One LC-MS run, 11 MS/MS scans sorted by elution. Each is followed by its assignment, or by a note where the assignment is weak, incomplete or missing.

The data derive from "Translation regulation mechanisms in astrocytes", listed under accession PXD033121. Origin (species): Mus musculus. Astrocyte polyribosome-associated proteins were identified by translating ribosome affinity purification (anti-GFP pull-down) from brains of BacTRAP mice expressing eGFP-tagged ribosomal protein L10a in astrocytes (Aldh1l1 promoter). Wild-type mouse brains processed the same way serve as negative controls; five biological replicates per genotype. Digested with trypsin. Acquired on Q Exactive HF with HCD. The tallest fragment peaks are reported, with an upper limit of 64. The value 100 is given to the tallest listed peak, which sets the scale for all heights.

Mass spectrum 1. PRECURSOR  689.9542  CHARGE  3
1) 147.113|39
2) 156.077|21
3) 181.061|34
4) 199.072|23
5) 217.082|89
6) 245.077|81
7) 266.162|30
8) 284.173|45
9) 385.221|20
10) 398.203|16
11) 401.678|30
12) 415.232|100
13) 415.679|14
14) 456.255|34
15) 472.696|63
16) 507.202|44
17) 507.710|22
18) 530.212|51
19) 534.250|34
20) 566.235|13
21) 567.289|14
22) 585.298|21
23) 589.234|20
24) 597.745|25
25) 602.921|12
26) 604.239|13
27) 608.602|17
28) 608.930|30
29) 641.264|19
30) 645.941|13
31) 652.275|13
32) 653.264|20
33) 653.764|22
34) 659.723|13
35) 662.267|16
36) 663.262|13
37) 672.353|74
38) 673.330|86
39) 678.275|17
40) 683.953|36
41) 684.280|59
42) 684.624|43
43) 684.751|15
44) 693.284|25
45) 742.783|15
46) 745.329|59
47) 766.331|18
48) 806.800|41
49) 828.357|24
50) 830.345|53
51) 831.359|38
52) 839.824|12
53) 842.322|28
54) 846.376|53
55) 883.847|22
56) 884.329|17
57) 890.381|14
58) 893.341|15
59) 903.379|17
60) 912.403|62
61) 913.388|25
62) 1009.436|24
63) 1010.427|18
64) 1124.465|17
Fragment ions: 147.113 = y1 +K | 284.173 = y2 +H | 385.221 = y3 +T | 456.255 = y4 +A | 585.298 = y5 +E | 745.329 = y6 +C[Carbamidomethyl] | 846.376 = y7 +T | 1009.436 = y8 +Y | 1124.465 = y9 +S[Formyl] | 766.331 = y12²⁺ +RHN | 912.403 = y14²⁺ +YE | 608.602 = y14³⁺ | 245.077 = b2 +DE | 693.284 = b5 +YER | 830.345 = b6 +H | 415.679 = b6²⁺ | 472.696 = b7²⁺ +N | 530.212 = b8²⁺ +S[Formyl] | 662.267 = b10²⁺ +YT | 806.800 = b12²⁺ +C[Carbamidomethyl]E | 842.322 = b13²⁺ +A | 266.162 = y2-H2O | 567.289 = y5-H2O | 828.357 = y7-H2O | 903.379 = y14-H2O²⁺ | 653.264 = b10-H2O²⁺ | 653.764 = b10-NH3²⁺ | 883.847 = b14-H2O²⁺ | 884.329 = b14-NH3²⁺ | 217.082 = a2 | 683.953 = prec-H2O³⁺ | 684.280 = prec-NH3³⁺
Proposed peptide: DEYERHNS[Formyl]YTC[Carbamidomethyl]EATHK
Reliability: strong, 90%
Intensity explained: 56% | Bonds covered: 13 of 15 | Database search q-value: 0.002 | Precursor neutral mass: 2066.841 Da

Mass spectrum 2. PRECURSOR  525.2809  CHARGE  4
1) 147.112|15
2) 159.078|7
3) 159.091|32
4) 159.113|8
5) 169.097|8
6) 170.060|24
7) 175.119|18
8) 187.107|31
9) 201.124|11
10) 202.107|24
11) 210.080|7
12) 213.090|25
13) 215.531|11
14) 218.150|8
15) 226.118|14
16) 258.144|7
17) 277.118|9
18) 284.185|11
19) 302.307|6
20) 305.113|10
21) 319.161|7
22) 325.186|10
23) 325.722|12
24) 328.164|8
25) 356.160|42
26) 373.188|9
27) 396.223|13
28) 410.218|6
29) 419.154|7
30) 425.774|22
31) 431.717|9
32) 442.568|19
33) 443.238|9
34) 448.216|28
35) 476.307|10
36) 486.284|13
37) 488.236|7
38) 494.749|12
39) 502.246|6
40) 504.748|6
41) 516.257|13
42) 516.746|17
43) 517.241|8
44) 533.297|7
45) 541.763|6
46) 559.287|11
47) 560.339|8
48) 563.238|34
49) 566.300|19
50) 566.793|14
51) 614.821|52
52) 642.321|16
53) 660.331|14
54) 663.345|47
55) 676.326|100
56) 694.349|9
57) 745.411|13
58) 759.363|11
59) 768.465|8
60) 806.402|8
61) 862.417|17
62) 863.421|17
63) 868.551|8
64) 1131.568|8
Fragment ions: 147.112 = y1 +K | 319.161 = y2 +D[Carbamidomethyl] | 1131.568 = y9 | 566.300 = y9²⁺ | 614.821 = y10²⁺ +P | 410.218 = y10³⁺ | 663.345 = y11²⁺ +P | 442.568 = y11³⁺ | 169.097 = b2 +AP | 396.223 = b4 +QV | 559.287 = b5 +Y | 660.331 = b6 +T | 642.321 = b6-H2O | 325.186 = int. PQV | 517.241 = int. KEQM
Proposed peptide: APQVYTIPPPKEQMAKD[Carbamidomethyl]K
Reliability: weak, 60%
Competing matches: APQVYTIPPPKEQM[Carbamidomethyl]AKDK - very weak, 5%
These differ only in where the modification sits.
Precursor neutral mass: 2097.094 Da

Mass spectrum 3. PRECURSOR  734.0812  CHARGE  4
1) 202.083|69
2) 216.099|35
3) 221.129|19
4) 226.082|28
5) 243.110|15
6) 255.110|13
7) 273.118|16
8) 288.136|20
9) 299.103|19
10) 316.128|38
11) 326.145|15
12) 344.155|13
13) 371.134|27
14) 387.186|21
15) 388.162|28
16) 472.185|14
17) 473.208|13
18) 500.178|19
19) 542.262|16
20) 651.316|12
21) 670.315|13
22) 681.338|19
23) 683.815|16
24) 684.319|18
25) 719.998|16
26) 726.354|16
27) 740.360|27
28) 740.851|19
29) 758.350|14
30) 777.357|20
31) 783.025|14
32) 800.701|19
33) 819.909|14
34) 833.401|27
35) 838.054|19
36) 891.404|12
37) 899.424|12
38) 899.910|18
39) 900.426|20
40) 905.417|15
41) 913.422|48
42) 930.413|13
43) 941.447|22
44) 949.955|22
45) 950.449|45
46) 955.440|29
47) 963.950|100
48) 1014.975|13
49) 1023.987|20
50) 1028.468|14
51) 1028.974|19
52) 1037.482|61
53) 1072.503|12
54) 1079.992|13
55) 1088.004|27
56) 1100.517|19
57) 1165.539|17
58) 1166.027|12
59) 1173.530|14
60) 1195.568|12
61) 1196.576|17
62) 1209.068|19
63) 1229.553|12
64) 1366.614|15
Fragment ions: 542.262 = y4 | 930.413 = y7 +HNH | 1100.517 = y9 +GL | 1229.553 = y10 +E | 1366.614 = y11 +H | 683.815 = y11²⁺ | 740.360 = y12²⁺ +L | 833.401 = y14²⁺ +SV | 913.422 = y15²⁺ +C[Carbamidomethyl] | 963.950 = y16²⁺ +T | 1037.482 = y17²⁺ +F | 1088.004 = y18²⁺ +T | 1173.530 = y20²⁺ +GN | 1209.068 = y21²⁺ +A | 202.083 = b2 +SN | 388.162 = b3 +W | 387.186 = y3-H2O | 955.440 = y16-NH3²⁺ | 1028.468 = y17-H2O²⁺ | 1028.974 = y17-NH3²⁺ | 371.134 = b3-NH3 | 500.178 = b4-NH3 | 216.099 = int. NT | 243.110 = int. AGN | 255.110 = int. GNT-H2O | 273.118 = int. GNT | 288.136 = int. WE-CO | 316.128 = int. WE | 344.155 = int. AGNT | 684.319 = y11²⁺+i
Proposed peptide: SNWEAGNTFTC[Carbamidomethyl]SVLHEGLHNHHT[Formyl]EK
Reliability: moderate, 65%
Competing matches: SNWEAGNTFTC[Carbamidomethyl]SVLHEGLHNHHTEK[Formyl] - very weak, 15%
These differ only in where the modification sits.
Precursor neutral mass: 2932.296 Da

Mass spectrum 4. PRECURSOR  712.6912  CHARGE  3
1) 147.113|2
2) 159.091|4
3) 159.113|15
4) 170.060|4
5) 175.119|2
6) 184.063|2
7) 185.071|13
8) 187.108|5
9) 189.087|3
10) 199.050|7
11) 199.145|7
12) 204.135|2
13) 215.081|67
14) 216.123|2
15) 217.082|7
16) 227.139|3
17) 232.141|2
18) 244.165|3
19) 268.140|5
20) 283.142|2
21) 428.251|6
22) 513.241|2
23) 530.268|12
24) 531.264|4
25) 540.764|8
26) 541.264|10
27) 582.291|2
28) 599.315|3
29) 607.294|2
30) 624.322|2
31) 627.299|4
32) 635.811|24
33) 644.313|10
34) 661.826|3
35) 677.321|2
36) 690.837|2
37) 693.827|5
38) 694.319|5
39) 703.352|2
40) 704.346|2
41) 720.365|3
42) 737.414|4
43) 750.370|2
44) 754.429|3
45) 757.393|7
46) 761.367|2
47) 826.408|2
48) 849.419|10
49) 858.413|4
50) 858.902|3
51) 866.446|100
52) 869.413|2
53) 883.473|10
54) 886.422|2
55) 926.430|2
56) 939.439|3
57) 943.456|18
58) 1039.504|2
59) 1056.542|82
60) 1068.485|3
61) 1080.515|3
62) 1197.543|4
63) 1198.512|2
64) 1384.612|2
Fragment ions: no assignments
Proposed peptide: unassigned
Precursor neutral mass: 2135.052 Da

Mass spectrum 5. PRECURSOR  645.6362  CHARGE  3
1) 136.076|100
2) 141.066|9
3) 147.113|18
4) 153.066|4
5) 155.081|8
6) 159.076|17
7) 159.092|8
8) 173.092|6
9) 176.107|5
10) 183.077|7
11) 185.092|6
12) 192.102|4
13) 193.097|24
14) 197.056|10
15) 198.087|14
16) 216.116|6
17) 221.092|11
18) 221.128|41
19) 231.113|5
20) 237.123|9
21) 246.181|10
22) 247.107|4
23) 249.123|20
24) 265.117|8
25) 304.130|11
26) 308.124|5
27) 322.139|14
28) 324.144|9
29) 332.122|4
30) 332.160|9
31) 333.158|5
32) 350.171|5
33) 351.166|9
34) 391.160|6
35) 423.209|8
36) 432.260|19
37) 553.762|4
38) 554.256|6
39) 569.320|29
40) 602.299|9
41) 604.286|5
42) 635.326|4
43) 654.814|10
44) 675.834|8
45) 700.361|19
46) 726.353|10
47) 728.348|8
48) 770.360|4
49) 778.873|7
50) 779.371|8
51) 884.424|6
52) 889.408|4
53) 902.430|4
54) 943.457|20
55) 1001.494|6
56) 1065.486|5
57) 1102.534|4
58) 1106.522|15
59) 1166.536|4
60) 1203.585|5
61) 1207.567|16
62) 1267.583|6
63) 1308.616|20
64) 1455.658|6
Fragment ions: 147.113 = y1 +K | 246.181 = y2 +V | 432.260 = y3 +W | 569.320 = y4 +H | 943.457 = y6 +WM[Carbamidomethyl] | 1106.522 = y7 +Y | 553.762 = y7²⁺ | 1207.567 = y8 +T | 604.286 = y8²⁺ | 1308.616 = y9 +T | 654.814 = y9²⁺ | 728.348 = y10²⁺ +F | 778.873 = y11²⁺ +T | 159.076 = b2 +AS | 770.360 = y11-NH3²⁺ | 141.066 = b2-H2O | 198.087 = b3-H2O | 193.097 = int. GY-CO | 221.092 = int. GY | 221.128 = int. TF-CO | 231.113 = int. TF-H2O | 237.123 = int. YT-CO | 247.107 = int. YT-H2O | 249.123 = int. TF | 265.117 = int. YT | 304.130 = int. GYT-H2O | 308.124 = int. SGY | 322.139 = int. GYT | 324.144 = int. HW | 332.160 = int. TFT-H2O | 350.171 = int. TFT | 136.076 = imm Y | 159.092 = imm W | 779.371 = y11²⁺+i
Proposed peptide: ASGYTFTTYWM[Carbamidomethyl]HWVK
Reliability: very weak, 30%
Precursor neutral mass: 1933.887 Da

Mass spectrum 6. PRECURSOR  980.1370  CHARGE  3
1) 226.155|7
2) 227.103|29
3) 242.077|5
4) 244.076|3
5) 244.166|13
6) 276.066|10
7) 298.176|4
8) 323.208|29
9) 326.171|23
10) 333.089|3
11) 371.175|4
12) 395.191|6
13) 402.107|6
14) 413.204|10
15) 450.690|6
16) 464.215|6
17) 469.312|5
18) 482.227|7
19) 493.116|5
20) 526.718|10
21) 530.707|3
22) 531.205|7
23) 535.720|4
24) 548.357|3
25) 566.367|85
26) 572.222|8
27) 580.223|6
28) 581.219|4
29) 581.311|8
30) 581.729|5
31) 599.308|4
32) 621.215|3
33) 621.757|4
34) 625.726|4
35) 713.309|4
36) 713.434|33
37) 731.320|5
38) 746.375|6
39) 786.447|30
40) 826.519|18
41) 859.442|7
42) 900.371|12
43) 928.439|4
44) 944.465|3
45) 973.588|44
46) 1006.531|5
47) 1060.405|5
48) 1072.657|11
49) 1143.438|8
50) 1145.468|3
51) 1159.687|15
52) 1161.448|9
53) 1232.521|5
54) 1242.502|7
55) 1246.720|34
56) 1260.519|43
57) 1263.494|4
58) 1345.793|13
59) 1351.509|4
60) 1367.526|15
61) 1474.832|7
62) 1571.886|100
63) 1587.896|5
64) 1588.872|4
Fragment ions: 244.166 = y2 +PK | 469.312 = y4 +PK | 566.367 = y5 +P | 713.434 = y6 +F | 826.519 = y7 +I | 973.588 = y8 +F | 1072.657 = y9 +V | 1159.687 = y10 +S | 1246.720 = y11 +S | 1345.793 = y12 +V | 1474.832 = y13 +E | 1571.886 = y14 +P | 786.447 = y14²⁺ | 276.066 = b2 +DC[Carbamidomethyl] | 333.089 = b3 +G | 493.116 = b4 +C[Carbamidomethyl] | 621.215 = b5 +K | 1367.526 = b11 | 226.155 = y2-H2O | 625.726 = b10-H2O²⁺ | 227.103 = int. PE | 298.176 = int. TVP | 323.208 = int. PPK | 326.171 = int. VPE | 413.204 = int. PEVS | 599.308 = int. PEVSSV
Proposed peptide: DC[Carbamidomethyl]GC[Carbamidomethyl]KP[Oxidation]C[Carbamidomethyl]IC[Carbamidomethyl]TVPEVSSVFIFPPKPK
Reliability: moderate, 70%
Precursor neutral mass: 2937.389 Da

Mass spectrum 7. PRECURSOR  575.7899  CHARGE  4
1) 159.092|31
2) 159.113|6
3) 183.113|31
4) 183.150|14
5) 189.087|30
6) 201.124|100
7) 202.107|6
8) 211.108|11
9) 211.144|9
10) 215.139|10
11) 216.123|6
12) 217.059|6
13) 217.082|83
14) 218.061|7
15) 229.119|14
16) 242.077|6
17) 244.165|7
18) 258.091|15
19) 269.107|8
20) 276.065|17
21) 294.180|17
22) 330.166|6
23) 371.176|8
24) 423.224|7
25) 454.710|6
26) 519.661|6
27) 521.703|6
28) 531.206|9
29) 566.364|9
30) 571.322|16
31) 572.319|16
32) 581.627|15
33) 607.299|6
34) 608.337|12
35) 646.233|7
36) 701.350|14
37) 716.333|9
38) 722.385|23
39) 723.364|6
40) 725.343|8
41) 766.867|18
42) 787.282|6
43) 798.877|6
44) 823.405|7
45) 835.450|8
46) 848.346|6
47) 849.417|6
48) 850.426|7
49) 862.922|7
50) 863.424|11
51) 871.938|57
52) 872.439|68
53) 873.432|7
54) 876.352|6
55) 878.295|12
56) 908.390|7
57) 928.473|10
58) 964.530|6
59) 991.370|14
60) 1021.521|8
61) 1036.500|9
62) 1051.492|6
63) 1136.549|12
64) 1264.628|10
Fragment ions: 294.180 = y2 +FK | 423.224 = y3 +E | 608.337 = y5 +GK | 722.385 = y6 +N | 1264.628 = y10 | 701.350 = y11²⁺ +H | 766.867 = y12²⁺ +M | 823.405 = y13²⁺ +I | 871.938 = y14²⁺ +P | 581.627 = y14³⁺ | 928.473 = y15²⁺ +L | 229.119 = b2 +[Acetyl]-SV | 1036.500 = b9 | 862.922 = y14-H2O²⁺ | 863.424 = y14-NH3²⁺ | 211.108 = b2-H2O | 201.124 = a2 | 330.166 = int. SEL | 607.299 = int. PIMHQ | 159.092 = imm W | 872.439 = y14²⁺+i
Proposed peptide: [Acetyl]-SVSELPIMHQDWLNGKEFK
Reliability: moderate, 70%
Precursor neutral mass: 2299.130 Da

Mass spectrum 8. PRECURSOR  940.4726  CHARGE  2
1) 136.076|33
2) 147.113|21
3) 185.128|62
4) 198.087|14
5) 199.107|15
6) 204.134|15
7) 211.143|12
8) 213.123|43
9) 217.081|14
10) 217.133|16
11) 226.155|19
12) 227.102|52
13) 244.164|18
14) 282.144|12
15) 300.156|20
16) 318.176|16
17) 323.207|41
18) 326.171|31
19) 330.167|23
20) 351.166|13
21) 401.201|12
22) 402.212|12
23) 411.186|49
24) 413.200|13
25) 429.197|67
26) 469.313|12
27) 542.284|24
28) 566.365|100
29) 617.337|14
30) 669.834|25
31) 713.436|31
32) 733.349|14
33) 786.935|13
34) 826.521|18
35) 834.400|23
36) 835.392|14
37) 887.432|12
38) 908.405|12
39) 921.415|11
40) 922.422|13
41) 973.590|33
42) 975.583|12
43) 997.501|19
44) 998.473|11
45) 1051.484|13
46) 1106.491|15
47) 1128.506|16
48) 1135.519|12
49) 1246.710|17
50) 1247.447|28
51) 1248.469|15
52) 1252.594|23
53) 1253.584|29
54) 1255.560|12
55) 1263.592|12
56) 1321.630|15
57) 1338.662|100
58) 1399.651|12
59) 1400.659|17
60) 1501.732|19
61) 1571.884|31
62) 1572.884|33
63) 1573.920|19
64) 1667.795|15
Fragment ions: 147.113 = y1 +K | 204.134 = y2 +G | 318.176 = y3 +N | 617.337 = y5 +WL | 997.501 = y8 +HQD | 1128.506 = y9 +M | 1338.662 = y11 +PI | 669.834 = y11²⁺ | 1667.795 = y14 +SEL | 834.400 = y14²⁺ | 213.123 = b2 +[Delta:H(2)C(2)]-SV | 300.156 = b3 +S | 429.197 = b4 +E | 542.284 = b5 +L | 1263.592 = b11 | 1321.630 = y11-NH3 | 282.144 = b3-H2O | 411.186 = b4-H2O | 185.128 = a2 | 401.201 = a4 | 330.167 = int. SEL
Proposed peptide: [Delta:H(2)C(2)]-SVSELPIMHQDWLNGK
Reliability: strong, 85%
Intensity explained: 40% | Bonds covered: 10 of 15 | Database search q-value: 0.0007 | Precursor neutral mass: 1878.931 Da

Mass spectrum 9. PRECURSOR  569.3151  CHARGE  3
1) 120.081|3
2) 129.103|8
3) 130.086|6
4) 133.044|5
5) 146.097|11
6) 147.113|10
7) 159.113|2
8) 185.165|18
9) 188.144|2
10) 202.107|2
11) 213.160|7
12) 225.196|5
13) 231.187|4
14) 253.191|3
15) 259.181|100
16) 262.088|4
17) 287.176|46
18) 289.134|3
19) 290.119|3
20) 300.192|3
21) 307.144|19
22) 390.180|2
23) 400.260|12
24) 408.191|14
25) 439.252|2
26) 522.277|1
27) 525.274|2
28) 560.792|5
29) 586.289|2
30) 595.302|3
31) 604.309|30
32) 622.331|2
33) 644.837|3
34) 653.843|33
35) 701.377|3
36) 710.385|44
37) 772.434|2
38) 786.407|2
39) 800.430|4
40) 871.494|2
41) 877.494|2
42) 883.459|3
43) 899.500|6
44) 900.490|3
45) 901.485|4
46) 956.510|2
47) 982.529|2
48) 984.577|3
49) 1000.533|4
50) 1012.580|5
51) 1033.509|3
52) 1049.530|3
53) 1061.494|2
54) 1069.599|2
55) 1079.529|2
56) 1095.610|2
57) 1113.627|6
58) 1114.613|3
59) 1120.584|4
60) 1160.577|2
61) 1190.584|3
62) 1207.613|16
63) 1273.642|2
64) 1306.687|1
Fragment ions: 147.113 = y1 +K | 307.144 = y2 +C[Carbamidomethyl] | 408.191 = y3 +T | 877.494 = y7 | 439.252 = y7²⁺ | 525.274 = y9²⁺ +GD | 1120.584 = y10 +A | 560.792 = y10²⁺ | 1207.613 = y11 +S | 604.309 = y11²⁺ | 1306.687 = y12 +V | 653.843 = y12²⁺ | 710.385 = y13²⁺ +L | 287.176 = b2 +[Delta:H(2)C(2)]-FL | 400.260 = b3 +L | 129.103 = y1-H2O | 130.086 = y1-NH3 | 289.134 = y2-H2O | 290.119 = y2-NH3 | 390.180 = y3-H2O | 1190.584 = y11-NH3 | 595.302 = y11-H2O²⁺ | 644.837 = y12-H2O²⁺ | 701.377 = y13-H2O²⁺ | 146.097 = a1 | 259.181 = a2 | 185.165 = int. LV-CO | 213.160 = int. LV | 262.088 = int. TC[Carbamidomethyl] | 300.192 = int. LVS | 120.081 = imm F | 133.044 = imm C(cam)
Proposed peptide: [Delta:H(2)C(2)]-FLLVSAGDRVTITC[Carbamidomethyl]K
Reliability: moderate, 75%
Precursor neutral mass: 1704.923 Da

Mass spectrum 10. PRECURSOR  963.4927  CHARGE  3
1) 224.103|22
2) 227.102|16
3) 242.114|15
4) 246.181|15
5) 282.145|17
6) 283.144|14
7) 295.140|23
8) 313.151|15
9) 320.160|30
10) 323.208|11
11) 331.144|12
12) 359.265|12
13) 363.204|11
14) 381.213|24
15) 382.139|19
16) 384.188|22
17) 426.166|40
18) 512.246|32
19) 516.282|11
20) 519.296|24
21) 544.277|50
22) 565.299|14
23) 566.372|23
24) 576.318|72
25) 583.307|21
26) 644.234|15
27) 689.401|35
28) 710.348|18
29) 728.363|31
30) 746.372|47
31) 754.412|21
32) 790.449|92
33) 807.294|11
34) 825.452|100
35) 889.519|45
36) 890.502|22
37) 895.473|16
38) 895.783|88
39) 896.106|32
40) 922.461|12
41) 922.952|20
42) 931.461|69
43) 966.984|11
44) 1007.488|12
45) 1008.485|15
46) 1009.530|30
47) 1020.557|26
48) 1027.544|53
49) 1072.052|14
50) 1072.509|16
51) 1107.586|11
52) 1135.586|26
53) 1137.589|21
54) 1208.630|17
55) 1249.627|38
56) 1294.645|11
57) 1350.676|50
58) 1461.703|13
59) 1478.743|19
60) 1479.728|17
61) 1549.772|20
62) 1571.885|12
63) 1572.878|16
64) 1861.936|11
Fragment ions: 246.181 = y2 +VK | 359.265 = y3 +L | 519.296 = y4 +C[Carbamidomethyl] | 576.318 = y5 +G | 689.401 = y6 +L | 790.449 = y7 +T | 889.519 = y8 +V | 1020.557 = y9 +M | 1135.586 = y10 +S[Formyl] | 1249.627 = y11 +N | 1350.676 = y12 +T | 1478.743 = y13 +Q | 1549.772 = y14 +A | 931.461 = y18²⁺ | 966.984 = y19²⁺ +A | 1072.052 = y21²⁺ +PL | 583.307 = b6 | 746.372 = b7 +Y | 1027.544 = b10 +PLA | 1461.703 = y13-NH3 | 922.461 = y18-H2O²⁺ | 922.952 = y18-NH3²⁺ | 282.145 = b3-H2O | 565.299 = b6-H2O | 728.363 = b7-H2O | 1009.530 = b10-H2O | 224.103 = int. PGS-H2O | 242.114 = int. PGS | 313.151 = int. APGS | 331.144 = int. LGC[Carbamidomethyl] | 381.213 = int. PPSV | 384.188 = int. PGSAA | 512.246 = int. PGSAAQ | 544.277 = int. PPSVY
Proposed peptide: TTPPSVYPLAPGSAAQTNS[Formyl]MVTLGC[Carbamidomethyl]LVK
Reliability: strong, 90%
Intensity explained: 60% | Bonds covered: 17 of 27 | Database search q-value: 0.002 | Precursor neutral mass: 2887.456 Da

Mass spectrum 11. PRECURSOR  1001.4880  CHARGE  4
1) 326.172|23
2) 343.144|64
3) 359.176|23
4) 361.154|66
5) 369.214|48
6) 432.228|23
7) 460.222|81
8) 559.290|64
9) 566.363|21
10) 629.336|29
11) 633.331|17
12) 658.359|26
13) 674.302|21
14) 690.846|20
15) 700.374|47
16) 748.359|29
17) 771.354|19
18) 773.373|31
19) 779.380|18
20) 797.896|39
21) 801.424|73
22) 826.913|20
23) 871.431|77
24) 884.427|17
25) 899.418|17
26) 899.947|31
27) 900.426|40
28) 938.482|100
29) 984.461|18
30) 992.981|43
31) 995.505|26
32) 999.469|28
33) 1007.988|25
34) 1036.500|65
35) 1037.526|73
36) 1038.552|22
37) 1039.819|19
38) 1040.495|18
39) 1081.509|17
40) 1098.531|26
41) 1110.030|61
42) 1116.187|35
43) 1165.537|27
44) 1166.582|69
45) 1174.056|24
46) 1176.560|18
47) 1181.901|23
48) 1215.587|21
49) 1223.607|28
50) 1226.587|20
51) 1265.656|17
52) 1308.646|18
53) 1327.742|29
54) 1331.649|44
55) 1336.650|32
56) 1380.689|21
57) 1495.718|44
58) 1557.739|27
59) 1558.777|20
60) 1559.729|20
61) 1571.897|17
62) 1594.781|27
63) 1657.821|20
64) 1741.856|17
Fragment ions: no assignments
Proposed peptide: no peptide assigned
Precursor neutral mass: 4001.923 Da